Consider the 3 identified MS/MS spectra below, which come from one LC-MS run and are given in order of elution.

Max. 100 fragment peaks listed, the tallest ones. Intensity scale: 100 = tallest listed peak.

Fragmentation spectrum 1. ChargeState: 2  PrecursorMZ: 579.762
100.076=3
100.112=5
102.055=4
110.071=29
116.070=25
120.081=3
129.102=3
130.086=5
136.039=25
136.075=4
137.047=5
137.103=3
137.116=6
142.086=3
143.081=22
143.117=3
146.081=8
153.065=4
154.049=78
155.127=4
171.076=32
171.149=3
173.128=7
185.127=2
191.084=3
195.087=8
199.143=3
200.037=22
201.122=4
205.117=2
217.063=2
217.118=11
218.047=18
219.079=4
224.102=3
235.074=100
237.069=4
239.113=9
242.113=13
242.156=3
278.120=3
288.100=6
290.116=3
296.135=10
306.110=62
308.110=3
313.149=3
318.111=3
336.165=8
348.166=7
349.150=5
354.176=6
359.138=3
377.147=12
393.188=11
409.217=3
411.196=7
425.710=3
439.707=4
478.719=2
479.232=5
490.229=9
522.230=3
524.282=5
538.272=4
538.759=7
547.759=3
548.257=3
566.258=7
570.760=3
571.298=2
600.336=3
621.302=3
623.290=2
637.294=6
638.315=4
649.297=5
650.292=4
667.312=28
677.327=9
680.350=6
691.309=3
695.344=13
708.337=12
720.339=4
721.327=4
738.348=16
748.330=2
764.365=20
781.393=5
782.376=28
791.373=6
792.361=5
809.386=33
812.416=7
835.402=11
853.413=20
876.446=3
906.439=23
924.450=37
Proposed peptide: SM(+15.99)AASGNLGHTP - 0.99
Monoisotopic mass: 1157.5135 Da; Protein's organism: Homo sapiens; Neutral mass: 1157.509 Da
Marked peaks: 110.071 -> immonium H | 116.070 -> y1 | 143.081 -> int(AA) | 171.076 -> b2-CH4SO | 191.084 -> int(M(+15.99)A-CO) | 195.087 -> int(GH) | 217.063 -> b2-H2O | 217.118 -> y2 | 219.079 -> int(M(+15.99)A) | 235.074 -> b2 | 239.113 -> int(HT) | 242.113 -> b3-CH4SO | 288.100 -> b3-H2O | 290.116 -> int(M(+15.99)AA) | 296.135 -> int(GHT) | 306.110 -> b3 | 313.149 -> b4-CH4SO | 336.165 -> y3-H2O | 349.150 -> a4 | 354.176 -> y3 | 359.138 -> b4-H2O | 377.147 -> b4 | 393.188 -> y4-H2O | 409.217 -> int(LGHT) | 411.196 -> y4 | 522.230 -> b11++ | 524.282 -> y5 | 547.759 -> precursor-CH4SO++ | 548.257 -> precursor-CH4SO++ iso1 | 570.760 -> precursor-H2O++ | 621.302 -> y6-NH3 | 677.327 -> y7-H2O | 695.344 -> y7 | 748.330 -> b8 | 764.365 -> y8-H2O | 782.376 -> y8 | 835.402 -> y9-H2O | 853.413 -> y9 | 906.439 -> y10-H2O | 924.450 -> y10

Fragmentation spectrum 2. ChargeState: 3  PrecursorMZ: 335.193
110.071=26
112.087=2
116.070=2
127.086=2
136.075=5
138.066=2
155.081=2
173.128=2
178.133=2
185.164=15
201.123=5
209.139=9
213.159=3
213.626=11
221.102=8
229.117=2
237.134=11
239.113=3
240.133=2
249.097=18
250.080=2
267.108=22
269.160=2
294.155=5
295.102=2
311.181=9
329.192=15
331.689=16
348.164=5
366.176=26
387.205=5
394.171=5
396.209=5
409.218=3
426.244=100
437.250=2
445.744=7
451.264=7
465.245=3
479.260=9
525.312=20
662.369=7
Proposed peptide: LVEHVPGRP - 0.99
Monoisotopic mass: 1002.5611 Da; Protein's organism: Homo sapiens; Neutral mass: 1002.557 Da
Marked peaks: 110.071 -> immonium H | 112.087 -> immonium R-NH3 | 116.070 -> y1 | 127.086 -> int(PG-CO) | 155.081 -> int(PG) | 185.164 -> a2 | 201.123 -> int(VE-CO) | 209.139 -> int(HV-CO) | 213.159 -> b2 | 213.626 -> y4++ | 229.117 -> int(VE) | 237.134 -> int(HV) | 239.113 -> int(EH-CO) | 240.133 -> b4++ | 249.097 -> int(EH-H2O) | 267.108 -> int(EH) | 311.181 -> y3-H2O | 329.192 -> y3 | 331.689 -> y6++ | 348.164 -> int(VEH-H2O) | 366.176 -> int(VEH) | 387.205 -> y7-H2O++ | 396.209 -> y7++ | 409.218 -> y4-NH3 | 426.244 -> y4 | 445.744 -> y8++ | 451.264 -> a4 | 465.245 -> int(VEHV) | 479.260 -> b4 | 525.312 -> y5 | 662.369 -> y6

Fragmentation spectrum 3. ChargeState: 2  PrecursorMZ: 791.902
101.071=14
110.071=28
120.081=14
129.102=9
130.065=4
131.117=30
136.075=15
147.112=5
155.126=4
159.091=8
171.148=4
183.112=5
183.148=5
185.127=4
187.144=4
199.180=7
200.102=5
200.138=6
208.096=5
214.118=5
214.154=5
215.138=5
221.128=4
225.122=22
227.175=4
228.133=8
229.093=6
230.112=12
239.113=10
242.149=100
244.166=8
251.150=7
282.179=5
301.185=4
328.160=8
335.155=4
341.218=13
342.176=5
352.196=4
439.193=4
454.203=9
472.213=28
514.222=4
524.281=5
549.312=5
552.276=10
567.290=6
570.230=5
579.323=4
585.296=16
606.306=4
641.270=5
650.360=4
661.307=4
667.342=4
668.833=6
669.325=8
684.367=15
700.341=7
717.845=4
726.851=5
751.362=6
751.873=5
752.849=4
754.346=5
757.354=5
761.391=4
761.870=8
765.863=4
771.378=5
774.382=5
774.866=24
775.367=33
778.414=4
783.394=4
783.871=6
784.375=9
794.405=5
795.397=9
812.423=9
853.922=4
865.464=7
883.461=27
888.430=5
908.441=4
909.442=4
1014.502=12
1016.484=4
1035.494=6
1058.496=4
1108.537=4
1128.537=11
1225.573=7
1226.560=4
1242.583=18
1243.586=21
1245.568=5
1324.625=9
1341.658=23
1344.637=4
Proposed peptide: IQVNNMAQVLHTQS - 0.99
Monoisotopic mass: 1581.7933 Da; Protein's organism: Homo sapiens; Neutral mass: 1581.789 Da
Marked peaks: 101.071 -> immonium Q | 110.071 -> immonium H | 200.102 -> int(AQ) | 200.138 -> int(QV-CO) | 214.118 -> int(VN) | 214.154 -> a2 | 225.122 -> b2-NH3 | 228.133 -> int(QV) | 229.093 -> int(NN) | 230.112 -> int(TQ) | 239.113 -> int(HT) | 242.149 -> b2 | 251.150 -> int(LH) | 328.160 -> int(VNN) | 335.155 -> y3 | 341.218 -> b3 | 342.176 -> int(QVN) | 352.196 -> int(LHT) | 454.203 -> y4-H2O | 472.213 -> y4 | 552.276 -> b5-NH3 | 567.290 -> y5-H2O | 585.296 -> y5 | 667.342 -> y6-NH3 | 684.367 -> y6 | 700.341 -> b6 | 726.851 -> y13-NH3++ | 754.346 -> b7-NH3 | 771.378 -> b7 | 783.394 -> precursor-NH3++ | 794.405 -> y7-H2O | 795.397 -> y7-NH3 | 812.423 -> y7 | 883.461 -> y8 | 1014.502 -> y9 | 1128.537 -> y10 | 1242.583 -> y11 | 1243.586 -> y11 iso1 | 1324.625 -> y12-NH3 | 1341.658 -> y12

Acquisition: The material is from Homo sapiens. Sample conditions: material: cultured cells; method: SILAC triplex (light, medium, heavy), Q Exactive HCD DDA; mixed cell types: embryonic stem cells, embryonic stem cell-derived MSC, bone marrow-derived MSC; extract: chromatin-bound protein fraction; fraction: 8. Acquired with HCD fragmentation.